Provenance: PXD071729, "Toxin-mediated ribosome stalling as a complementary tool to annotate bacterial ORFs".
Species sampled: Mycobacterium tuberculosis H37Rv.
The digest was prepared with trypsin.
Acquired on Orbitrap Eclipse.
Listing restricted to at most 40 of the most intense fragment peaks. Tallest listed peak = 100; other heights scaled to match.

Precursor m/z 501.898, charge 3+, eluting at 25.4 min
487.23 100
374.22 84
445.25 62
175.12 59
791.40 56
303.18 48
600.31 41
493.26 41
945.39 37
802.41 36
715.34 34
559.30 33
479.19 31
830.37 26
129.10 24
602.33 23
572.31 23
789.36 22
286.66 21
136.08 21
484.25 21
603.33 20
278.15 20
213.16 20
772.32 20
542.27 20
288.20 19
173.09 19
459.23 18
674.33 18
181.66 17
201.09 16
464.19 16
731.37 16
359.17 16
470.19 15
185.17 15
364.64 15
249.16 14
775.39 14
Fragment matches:
- 487.23: b4
- 374.22: y3
- 445.25: y4
- 175.12: y1
- 303.18: y2
- 600.31: b5
- 945.39: b8
- 715.34: b6
- 559.30: y5
- 830.37: b7
- 572.31: a5
- 789.36: y7
- 772.32: y7-NH3
- 542.27: y5-NH3
- 459.23: a4
- 674.33: y6
- 359.17: b3
Best candidate: SRDQLDDDNAAQR (0.99)
Mods: none
Chemical formula: C57H94N22O26
Theoretical neutral mass: 1502.6710 Da
Intensity explained: 56%
Protein match: ESX-2 secretion system protein EccA2 (eccA2, P9WPH7)
Location: 305-317
Organism: Mycobacterium tuberculosis
Neutral mass: 1502.672 Da
Stretches of unproven order: S1-D3